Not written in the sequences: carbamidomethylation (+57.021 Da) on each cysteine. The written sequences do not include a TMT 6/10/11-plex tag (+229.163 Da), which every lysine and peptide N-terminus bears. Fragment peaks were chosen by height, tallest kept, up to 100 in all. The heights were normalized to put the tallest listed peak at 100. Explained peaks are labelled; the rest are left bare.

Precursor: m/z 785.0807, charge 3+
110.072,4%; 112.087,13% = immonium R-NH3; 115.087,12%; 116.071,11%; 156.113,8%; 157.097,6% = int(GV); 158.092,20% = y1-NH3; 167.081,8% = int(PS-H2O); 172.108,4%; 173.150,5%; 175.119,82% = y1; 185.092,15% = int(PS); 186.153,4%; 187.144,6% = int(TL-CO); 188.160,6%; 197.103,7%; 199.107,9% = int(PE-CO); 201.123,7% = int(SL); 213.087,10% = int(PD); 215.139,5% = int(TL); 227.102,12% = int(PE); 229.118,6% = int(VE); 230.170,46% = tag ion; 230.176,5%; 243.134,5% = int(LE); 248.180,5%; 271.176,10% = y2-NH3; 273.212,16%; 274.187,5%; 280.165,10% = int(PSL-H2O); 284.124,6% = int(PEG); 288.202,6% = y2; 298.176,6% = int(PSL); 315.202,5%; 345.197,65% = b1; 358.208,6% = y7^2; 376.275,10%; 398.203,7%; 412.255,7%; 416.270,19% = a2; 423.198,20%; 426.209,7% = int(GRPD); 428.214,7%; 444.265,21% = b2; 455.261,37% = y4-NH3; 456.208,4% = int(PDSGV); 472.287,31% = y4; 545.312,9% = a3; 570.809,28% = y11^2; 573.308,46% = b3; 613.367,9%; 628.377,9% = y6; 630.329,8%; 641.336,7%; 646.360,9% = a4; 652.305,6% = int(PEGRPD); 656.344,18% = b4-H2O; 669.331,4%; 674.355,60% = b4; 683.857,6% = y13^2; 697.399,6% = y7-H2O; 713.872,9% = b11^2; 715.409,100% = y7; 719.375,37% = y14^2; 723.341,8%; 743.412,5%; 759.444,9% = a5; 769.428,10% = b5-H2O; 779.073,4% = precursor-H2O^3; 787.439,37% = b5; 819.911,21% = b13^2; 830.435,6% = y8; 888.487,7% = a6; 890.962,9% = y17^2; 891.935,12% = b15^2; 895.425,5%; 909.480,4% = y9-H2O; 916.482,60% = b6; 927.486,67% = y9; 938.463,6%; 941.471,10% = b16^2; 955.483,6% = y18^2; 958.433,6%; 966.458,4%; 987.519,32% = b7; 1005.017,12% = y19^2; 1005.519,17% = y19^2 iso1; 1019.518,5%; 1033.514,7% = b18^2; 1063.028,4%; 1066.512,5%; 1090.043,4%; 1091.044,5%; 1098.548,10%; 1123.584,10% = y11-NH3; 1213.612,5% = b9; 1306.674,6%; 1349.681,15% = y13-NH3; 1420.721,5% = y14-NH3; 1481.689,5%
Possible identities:
* DVETLEAPEGRPDSGVPSLR (almost certain)
Mods: only the fixed ones | Chemical formula: C97[13C]4H166N27[15N]O36 | Monoisotopic mass: 2352.2124 Da | Precursor mass error: +3.3 ppm | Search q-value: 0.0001 | Protein: Immunity-related GTPase family Q protein (IRGQ, Q8WZA9) | Location: 31-50 | Neutral mass: 2352.220 Da

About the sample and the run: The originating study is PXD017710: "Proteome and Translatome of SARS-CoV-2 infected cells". The sample was sourced from Homo sapiens. Sample details: run type: fraction series; material: cells; fraction: 1. Enzyme: trypsin. Fragmentation was carried out by HCD, with Q Exactive HF as the instrument.